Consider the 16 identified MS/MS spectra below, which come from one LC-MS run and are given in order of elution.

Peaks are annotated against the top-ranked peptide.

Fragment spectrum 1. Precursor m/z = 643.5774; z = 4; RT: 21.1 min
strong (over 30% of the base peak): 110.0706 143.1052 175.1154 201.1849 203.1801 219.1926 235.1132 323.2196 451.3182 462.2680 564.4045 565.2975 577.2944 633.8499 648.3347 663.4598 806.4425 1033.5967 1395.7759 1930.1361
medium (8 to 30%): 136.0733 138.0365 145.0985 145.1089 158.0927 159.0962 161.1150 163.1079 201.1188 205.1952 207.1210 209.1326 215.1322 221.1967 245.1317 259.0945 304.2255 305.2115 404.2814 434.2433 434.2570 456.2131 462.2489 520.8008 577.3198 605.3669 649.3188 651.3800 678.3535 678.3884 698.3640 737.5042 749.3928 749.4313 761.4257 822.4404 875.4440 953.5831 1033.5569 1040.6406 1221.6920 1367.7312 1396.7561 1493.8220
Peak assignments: y4 at 462.2680; y5 +D at 577.2944; y6 +A at 648.3347; y7 +L at 761.4257; y8 +N at 875.4440; b1 +(itraq8)-K(itraq8) at 737.5042; b3 +SE at 953.5831; b6^2 +SPE at 633.8499; b7 +E at 1395.7759; y1-NH3 at 158.0927; whole tag at 305.2115
Interpretation: (itraq8)-K(itraq8)SESPEEVSDNLADSLSR [99%]

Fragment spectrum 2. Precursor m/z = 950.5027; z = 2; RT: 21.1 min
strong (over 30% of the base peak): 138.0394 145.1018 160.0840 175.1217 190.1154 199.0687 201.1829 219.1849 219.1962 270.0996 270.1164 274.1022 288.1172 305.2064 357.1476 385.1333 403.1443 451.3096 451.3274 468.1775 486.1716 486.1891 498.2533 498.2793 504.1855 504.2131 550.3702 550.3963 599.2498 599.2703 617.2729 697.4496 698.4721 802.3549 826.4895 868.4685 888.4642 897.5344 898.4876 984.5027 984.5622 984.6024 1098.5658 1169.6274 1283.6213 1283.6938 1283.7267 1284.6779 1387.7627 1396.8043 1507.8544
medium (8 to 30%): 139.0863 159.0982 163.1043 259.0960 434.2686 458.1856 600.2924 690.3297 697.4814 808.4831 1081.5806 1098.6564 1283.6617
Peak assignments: y1 +K(itraq8) at 451.3096; y3 +FV at 697.4496; y4 +E at 826.4895; y5 +A at 897.5344; y6 +S at 984.5622; y8 +AN at 1169.6274; y9 +N at 1283.6938; b3 +(ac)-SSA at 288.1172; b4 +D at 403.1443; b5 +T at 504.1855; b6 +I at 617.2729; b8 +NA at 802.3549; y4-H2O at 808.4831; y7-NH3 at 1081.5806; b2-H2O at 199.0687; b4-H2O at 385.1333; b5-H2O at 486.1891; b6-H2O at 599.2703; internal SAD at 274.1022
Interpretation: (ac)-SSADTINANSAEFVK(itraq8) [99%]

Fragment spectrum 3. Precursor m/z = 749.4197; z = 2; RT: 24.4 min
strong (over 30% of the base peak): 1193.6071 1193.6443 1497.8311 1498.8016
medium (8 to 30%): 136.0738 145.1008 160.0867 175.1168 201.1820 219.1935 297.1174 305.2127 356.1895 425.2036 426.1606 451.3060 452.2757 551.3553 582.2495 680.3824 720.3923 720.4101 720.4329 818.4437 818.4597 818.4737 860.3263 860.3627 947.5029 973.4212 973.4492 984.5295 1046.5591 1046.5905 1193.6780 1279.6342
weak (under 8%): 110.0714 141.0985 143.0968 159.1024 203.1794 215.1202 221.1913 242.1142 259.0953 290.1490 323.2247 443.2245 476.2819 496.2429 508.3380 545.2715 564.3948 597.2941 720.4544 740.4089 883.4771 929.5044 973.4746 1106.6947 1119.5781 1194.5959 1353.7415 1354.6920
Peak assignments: y1 +R at 175.1168; y7 at 818.4597; y8 +E at 947.5029; y9 +V at 1046.5591; b1 +(itraq8)-F at 452.2757; b2 +V at 551.3553; b3 +E at 680.3824; prec-H2O^2 at 740.4089; prec at 1497.8311; Imm-Y at 136.0738; whole tag at 305.2127
Interpretation: (itraq8)-FVEPVYNAVR [90%]

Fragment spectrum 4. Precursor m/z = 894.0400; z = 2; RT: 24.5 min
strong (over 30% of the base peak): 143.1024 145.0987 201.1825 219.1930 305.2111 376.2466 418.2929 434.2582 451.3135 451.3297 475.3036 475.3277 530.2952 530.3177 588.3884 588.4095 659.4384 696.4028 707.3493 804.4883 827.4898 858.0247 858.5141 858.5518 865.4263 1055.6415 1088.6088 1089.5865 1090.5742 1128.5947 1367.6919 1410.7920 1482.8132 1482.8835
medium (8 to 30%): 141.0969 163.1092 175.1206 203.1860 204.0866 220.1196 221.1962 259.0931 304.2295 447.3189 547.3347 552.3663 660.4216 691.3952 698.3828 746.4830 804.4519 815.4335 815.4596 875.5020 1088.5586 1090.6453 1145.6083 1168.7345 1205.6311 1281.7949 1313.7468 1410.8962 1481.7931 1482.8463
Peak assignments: y1 +K(itraq8) at 451.3135; y2 +T at 552.3663; y4 +FQ at 827.4898; b1 +(itraq8)-A at 376.2466; b3 +VL at 588.4095; b4 +A at 659.4384; b5 +S at 746.4830; a2 at 447.3189; whole tag at 305.2111
Interpretation: (itraq8)-AVLASVDFQTK(itraq8) [90%]

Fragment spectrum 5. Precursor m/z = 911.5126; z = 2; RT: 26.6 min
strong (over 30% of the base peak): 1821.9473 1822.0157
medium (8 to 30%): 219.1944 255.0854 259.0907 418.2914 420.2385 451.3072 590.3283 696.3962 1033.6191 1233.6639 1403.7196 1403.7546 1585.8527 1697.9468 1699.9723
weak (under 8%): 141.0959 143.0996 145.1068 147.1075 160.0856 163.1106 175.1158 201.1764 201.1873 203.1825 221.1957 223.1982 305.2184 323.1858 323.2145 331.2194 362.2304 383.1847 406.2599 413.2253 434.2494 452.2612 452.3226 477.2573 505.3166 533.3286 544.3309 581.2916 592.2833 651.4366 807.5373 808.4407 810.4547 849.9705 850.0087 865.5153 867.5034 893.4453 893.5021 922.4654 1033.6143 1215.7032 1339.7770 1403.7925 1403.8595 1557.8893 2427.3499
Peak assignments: y1 +R at 175.1158; y9 at 922.4654; y12 +PLT at 1233.6639; y14 +GI at 1403.7546; prec at 1822.0157
Interpretation: (itraq8)-NGIPLTTAAAANFTR [90%]

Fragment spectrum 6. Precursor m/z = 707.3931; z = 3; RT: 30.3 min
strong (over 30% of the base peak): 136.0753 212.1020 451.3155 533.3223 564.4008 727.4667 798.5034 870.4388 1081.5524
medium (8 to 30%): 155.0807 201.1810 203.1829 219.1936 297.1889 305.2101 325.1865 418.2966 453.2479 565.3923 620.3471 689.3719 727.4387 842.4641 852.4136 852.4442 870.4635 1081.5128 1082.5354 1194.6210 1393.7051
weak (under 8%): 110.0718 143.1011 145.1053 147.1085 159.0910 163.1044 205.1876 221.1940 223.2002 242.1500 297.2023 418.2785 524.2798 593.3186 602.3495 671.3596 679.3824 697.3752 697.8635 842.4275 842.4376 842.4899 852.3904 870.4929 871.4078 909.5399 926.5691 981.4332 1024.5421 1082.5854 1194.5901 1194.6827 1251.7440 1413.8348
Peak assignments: y1 +K(itraq8) at 451.3155; y2 +I at 564.4008; y3 +Y at 727.4667; y4 +A at 798.5034; y5 +Q at 926.5691; b1 +(itraq8)-L at 418.2966; b2 +D at 533.3223; b3 +S at 620.3471; b5 +SY at 870.4388; b7 +PG at 1024.5421; b8 +G at 1081.5524; b9 +L at 1194.6210; b11 +QA at 1393.7051; y5-NH3 at 909.5399; b3-H2O at 602.3495; b4-H2O at 689.3719; b5-H2O at 852.4442; internal PG at 155.0807; internal PGG at 212.1020; internal LQ at 242.1500; internal PGGL at 325.1865; internal PGGLQ at 453.2479; internal PGGLQA at 524.2798; Imm-Y at 136.0753; whole tag at 305.2101
Interpretation: (itraq8)-LDSSYPGGLQAYIK(itraq8) [99%]

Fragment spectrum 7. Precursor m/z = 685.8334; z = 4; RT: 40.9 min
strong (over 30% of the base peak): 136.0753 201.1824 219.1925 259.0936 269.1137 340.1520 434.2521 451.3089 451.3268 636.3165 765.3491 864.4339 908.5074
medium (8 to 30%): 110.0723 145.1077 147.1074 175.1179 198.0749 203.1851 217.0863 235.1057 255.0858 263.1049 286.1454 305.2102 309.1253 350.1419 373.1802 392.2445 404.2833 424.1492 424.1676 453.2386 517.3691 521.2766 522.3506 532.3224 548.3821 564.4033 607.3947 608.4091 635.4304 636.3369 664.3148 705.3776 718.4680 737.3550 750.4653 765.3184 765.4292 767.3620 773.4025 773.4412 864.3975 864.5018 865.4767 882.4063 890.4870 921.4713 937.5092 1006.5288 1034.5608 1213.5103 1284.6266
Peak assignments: y1 +K(itraq8) at 451.3268; y6 at 937.5092; b1 +(itraq8)-S at 392.2445; b3 +ED at 636.3165; b4 +E at 765.3491; b5 +V at 864.4339; y7-H2O at 1006.5288
Interpretation: (itraq8)-SEDEVFSDAVADFSDSQGVK(itraq8) [90%]

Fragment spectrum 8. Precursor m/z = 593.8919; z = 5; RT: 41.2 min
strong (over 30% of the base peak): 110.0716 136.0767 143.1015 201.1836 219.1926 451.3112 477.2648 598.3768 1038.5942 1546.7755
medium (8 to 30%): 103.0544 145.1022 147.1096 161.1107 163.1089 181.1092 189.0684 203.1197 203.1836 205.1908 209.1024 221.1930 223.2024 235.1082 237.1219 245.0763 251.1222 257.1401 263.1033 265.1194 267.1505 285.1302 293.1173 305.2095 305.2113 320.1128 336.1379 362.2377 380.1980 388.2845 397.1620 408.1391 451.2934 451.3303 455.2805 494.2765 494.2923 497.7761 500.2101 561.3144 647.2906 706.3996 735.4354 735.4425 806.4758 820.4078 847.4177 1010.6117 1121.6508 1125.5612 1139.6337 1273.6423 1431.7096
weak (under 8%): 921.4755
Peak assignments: y1 +K(itraq8) at 451.3112; y2 +F at 598.3768; y3 +H at 735.4425; y4 +A at 806.4758; y6^2 +GM at 497.7761; y7 +M at 1125.5612; b1 +(itraq8)-G at 362.2377; b2 +D at 477.2648; b3^2 +K(itraq8) at 455.2805; b4 +E at 1038.5942; b5 +T at 1139.6337; b8 +YED at 1546.7755; b9^2 +F at 847.4177; b5-H2O at 1121.6508; b5-H2O^2 at 561.3144; internal MG at 189.0684; internal AH at 209.1024; internal ED at 245.0763; internal HF at 285.1302; internal GMAH at 397.1620; internal YED at 408.1391; Imm-H at 110.0716; Imm-Y at 136.0767; whole tag at 305.2095
Interpretation: (itraq8)-GDK(itraq8)ETYEDFFMGMAHFK(itraq8) [99%]

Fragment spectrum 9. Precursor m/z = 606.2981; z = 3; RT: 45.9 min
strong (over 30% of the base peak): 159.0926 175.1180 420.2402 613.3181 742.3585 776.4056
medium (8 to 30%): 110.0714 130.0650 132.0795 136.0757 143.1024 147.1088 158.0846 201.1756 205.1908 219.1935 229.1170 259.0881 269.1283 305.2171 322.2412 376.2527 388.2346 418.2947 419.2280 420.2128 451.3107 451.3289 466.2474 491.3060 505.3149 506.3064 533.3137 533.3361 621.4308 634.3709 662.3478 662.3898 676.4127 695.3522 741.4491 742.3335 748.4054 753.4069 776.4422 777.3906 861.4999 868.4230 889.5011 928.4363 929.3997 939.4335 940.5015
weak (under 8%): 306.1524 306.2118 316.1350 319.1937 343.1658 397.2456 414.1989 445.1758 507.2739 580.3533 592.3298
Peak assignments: y1 +R at 175.1180; y3 +YQ at 466.2474; y4 +F at 613.3181; y5 +E at 742.3585; y6 +W at 928.4363; b1 +(itraq8)-D at 420.2402; b2 +I at 533.3137; b4 +EN at 776.4056; b5 +L at 889.5011; a3 at 634.3709; a5 at 861.4999; Imm-Y at 136.0757; Imm-W at 159.0926; whole tag at 305.2171
Interpretation: (itraq8)-DIENLWEFYQR [99%]

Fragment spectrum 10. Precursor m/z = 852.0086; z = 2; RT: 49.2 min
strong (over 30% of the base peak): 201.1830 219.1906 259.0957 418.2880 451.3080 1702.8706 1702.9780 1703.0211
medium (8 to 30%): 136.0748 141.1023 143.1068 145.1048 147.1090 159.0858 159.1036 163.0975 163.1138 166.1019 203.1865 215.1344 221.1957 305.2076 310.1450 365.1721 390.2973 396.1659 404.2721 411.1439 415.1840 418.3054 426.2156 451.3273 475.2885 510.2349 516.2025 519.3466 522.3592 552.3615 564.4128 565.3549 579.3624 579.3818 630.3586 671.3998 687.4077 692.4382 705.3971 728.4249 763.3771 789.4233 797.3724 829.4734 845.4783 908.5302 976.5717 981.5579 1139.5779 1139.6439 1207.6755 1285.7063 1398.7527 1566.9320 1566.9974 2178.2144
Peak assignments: y7 at 1285.7063; b3 +(itraq8)-LFY at 728.4249; b4 +T at 829.4734; a1 at 390.2973; Imm-Y at 136.0748
Interpretation: (itraq8)-LFYTFYLK(itraq8) [90%]

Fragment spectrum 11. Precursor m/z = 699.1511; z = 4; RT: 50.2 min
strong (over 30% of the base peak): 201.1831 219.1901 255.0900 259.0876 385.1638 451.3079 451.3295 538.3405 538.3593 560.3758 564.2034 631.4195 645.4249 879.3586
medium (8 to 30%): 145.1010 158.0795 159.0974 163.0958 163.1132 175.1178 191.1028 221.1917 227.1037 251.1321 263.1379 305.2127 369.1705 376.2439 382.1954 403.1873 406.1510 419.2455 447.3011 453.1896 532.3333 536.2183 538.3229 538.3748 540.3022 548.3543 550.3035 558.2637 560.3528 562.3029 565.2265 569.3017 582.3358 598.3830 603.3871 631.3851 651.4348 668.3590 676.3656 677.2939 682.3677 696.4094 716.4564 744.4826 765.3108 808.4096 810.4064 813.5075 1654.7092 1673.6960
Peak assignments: y2 +SK(itraq8) at 538.3593; y3 +L at 651.4348; b1 +(itraq8)-A at 376.2439; b3 +AI at 560.3758; b4 +A at 631.4195; b5 +I at 744.4826; b6-H2O at 813.5075; whole tag at 305.2127
Interpretation: (itraq8)-AAIAISVSEVTQTPEVLELSK(itraq8) [90%]

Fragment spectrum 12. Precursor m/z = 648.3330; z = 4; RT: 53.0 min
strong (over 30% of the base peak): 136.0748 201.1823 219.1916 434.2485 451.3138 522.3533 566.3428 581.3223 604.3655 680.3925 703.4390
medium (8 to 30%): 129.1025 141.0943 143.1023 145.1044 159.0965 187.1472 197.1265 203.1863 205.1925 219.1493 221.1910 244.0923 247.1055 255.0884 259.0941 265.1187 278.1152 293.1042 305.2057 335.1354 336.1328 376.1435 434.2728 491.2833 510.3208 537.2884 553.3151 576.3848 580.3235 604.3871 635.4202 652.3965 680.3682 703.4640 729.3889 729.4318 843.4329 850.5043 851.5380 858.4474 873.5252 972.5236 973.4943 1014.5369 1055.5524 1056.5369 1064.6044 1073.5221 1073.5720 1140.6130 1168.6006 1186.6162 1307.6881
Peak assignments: y1 +K(itraq8) at 451.3138; y2 +D at 566.3428; y4 +EY at 858.4474; y6 +GV at 1014.5369; b1 +(itraq8)-E at 434.2485; b2 +F at 581.3223; b3 +V at 680.3925; b7 at 1186.6162; b6-H2O at 1055.5524; b7-H2O at 1168.6006; a3 at 652.3965; internal NYG at 335.1354; Imm-Y at 136.0748
Interpretation: (itraq8)-EFVYETLLNYGVEYDK(itraq8) [99%]

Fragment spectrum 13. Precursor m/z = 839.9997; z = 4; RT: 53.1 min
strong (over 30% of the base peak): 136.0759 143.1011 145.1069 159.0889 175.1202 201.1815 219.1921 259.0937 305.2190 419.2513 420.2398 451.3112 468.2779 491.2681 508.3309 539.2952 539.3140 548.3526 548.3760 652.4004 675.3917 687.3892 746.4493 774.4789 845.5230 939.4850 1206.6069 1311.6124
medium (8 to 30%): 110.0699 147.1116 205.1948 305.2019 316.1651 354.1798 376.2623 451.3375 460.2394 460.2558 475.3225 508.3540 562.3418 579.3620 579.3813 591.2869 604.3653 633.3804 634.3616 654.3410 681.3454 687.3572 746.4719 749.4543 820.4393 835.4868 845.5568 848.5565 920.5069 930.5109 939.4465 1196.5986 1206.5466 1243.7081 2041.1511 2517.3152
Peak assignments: y1 +K(itraq8) at 451.3112; y2 +G at 508.3309; y3 +A at 579.3813; y6 +VGI at 848.5565; b1 +(itraq8)-D at 420.2398; b2 +A at 491.2681; b3 +L at 604.3653; b4 +A at 675.3917; b5 +V at 774.4789; b10 at 1243.7081; b14 at 2041.1511; y3-NH3 at 562.3418; prec-H2O^4 at 835.4868; Imm-H at 110.0699
Interpretation: (itraq8)-DALAVVAEVAHK(itraq8)VEPEEIVGIAGK(itraq8) [90%]

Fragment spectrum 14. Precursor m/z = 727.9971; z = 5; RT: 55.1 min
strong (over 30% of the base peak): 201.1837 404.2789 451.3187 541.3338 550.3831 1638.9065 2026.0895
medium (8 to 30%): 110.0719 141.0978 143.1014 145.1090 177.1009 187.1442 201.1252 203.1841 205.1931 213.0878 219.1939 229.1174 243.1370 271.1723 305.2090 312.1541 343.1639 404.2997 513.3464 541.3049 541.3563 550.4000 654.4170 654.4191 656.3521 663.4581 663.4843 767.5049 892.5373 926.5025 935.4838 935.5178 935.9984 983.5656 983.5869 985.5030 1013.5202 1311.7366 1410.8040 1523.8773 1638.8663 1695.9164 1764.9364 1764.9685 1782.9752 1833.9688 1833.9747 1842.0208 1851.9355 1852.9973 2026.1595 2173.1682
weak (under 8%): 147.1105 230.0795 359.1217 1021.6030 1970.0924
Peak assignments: y1 +K(itraq8) at 451.3187; y2 +V at 550.3831; y3 +L at 663.4581; y5 +ND at 892.5373; y6 +E at 1021.6030; b1 +(itraq8)-V at 404.2789; b2 +H at 541.3338; b2^2 at 271.1723; b3 +I at 654.4191; b4 +L at 767.5049; b6 +TD at 983.5869; b9 +GRD at 1311.7366; b10 +V at 1410.8040; b11 +L at 1523.8773; b12 +D at 1638.9065; b13 +G at 1695.9164; b14 +S at 1782.9752; b15^2 +S at 935.5178; b17 +VG at 2026.0895; b18 +F at 2173.1682; b14-H2O at 1764.9685; b15-NH3 at 1852.9973; b15-H2O^2 at 926.5025; a2 at 513.3464; internal LD at 229.1174; Imm-H at 110.0719; whole tag at 305.2090
Interpretation: (itraq8)-VHILTDGRDVLDGSSVGFVETLENDLVK(itraq8) [99%]

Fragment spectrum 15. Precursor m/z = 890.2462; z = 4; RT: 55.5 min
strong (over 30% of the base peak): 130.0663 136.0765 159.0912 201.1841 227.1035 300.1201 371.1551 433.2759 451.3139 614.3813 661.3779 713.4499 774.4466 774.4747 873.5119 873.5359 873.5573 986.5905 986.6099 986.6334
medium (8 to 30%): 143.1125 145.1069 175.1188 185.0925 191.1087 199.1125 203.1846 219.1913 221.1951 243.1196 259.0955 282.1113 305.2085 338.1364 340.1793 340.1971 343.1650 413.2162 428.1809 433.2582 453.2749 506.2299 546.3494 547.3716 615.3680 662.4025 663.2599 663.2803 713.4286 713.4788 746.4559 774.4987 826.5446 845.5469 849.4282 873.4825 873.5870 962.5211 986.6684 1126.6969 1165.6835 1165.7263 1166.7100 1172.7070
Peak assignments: y1 +K(itraq8) at 451.3139; y2 +Y at 614.3813; y3 +V at 713.4499; y4 +I at 826.5446; y7 +PEL at 1165.7263; b1 +(itraq8)-Q at 433.2759; b2 +I at 546.3494; b3 +D at 661.3779; b4 +L at 774.4747; b5 +V at 873.5359; b6 +L at 986.6099; b7 +W at 1172.7070; y14-NH3^2 at 962.5211; internal PSD-H2O at 282.1113; internal PSD at 300.1201; internal PSDA at 371.1551; internal PSDAYE at 663.2599; Imm-Y at 136.0765; Imm-W at 159.0912
Interpretation: (itraq8)-QIDLVLWTEGTGIPSDAYEPELIVYK(itraq8) [90%]

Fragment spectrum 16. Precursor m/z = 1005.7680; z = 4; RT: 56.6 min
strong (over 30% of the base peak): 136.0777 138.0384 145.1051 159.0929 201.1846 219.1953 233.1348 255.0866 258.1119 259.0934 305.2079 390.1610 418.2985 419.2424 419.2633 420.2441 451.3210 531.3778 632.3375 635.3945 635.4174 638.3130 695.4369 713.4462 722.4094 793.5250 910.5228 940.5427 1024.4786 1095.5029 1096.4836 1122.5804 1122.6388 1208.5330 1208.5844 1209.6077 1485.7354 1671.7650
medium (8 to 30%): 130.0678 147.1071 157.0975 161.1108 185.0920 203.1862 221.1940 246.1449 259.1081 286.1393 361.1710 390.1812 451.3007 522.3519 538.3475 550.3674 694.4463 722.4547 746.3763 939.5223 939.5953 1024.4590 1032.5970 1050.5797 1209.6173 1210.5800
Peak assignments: y1 +K(itraq8) at 451.3210; y2 +S at 538.3475; y3 +P at 635.3945; y6 +STS at 910.5228; y8 +PD at 1122.5804; y9 +S at 1209.6173; b1 +(itraq8)-N at 419.2633; b4 +PDD at 746.3763; b6 +YD at 1024.4590; b7 +A at 1095.5029; b8 +L at 1208.5844; b11 +YNW at 1671.7650; internal TSP at 286.1393; Imm-Y at 136.0777; Imm-W at 159.0929
Interpretation: (itraq8)-NPDDYDALYNWALVLQESADNVSPDSTSPSK(itraq8) [90%]

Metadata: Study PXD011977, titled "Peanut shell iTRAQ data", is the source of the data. organism=Arachis hypogaea. Sample conditions: run type: fraction series; material: shell; extract: high-pH reversed-phase peptide fraction; itraq channels: mixed treatment conditions. Enzyme: trypsin. The spectra were recorded on TripleTOF 5600.